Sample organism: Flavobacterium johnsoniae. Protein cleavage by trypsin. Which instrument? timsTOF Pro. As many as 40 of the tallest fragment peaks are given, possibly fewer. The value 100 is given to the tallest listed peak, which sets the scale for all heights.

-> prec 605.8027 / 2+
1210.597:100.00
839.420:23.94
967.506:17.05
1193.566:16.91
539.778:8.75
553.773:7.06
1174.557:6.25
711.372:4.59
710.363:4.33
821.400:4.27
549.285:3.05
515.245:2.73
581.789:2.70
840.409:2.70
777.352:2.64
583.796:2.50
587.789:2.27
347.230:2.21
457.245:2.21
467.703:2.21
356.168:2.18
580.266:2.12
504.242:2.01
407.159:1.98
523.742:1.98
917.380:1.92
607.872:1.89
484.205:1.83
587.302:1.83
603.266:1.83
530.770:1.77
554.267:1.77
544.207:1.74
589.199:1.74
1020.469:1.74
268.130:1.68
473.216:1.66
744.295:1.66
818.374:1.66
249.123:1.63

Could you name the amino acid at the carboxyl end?
Lysine (K).

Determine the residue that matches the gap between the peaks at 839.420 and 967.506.
The interval measures 128.086 and matches lysine (K), residue mass 128.095.

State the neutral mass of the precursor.
1209.591 Da, where the mass equals 2 times (m/z − 1.00728).

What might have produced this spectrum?
NEKEFESSLK
Assignment confidence: 0.99
Competing matches: -

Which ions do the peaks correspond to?
347.23 (y(3)), 484.21 (b(4)-NH3), 523.74 (b(9)-H2O 2+), 539.78 (y(9)-H2O 2+), 710.36 (y(6)), 777.35 (b(6)), 821.40 (y(7)-H2O), 839.42 (y(7)), 967.51 (y(8)), 1210.60 (p)

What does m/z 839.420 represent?
The signal at m/z 839.420 corresponds to y(7), namely the last 7 residues (EFESSLK), charge 1+.

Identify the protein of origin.
Sec translocon accessory complex subunit YajC (SAMN05444388_10658, A0A1M7C745), residues 31 to 40; it is shared, with other genes numbering 1.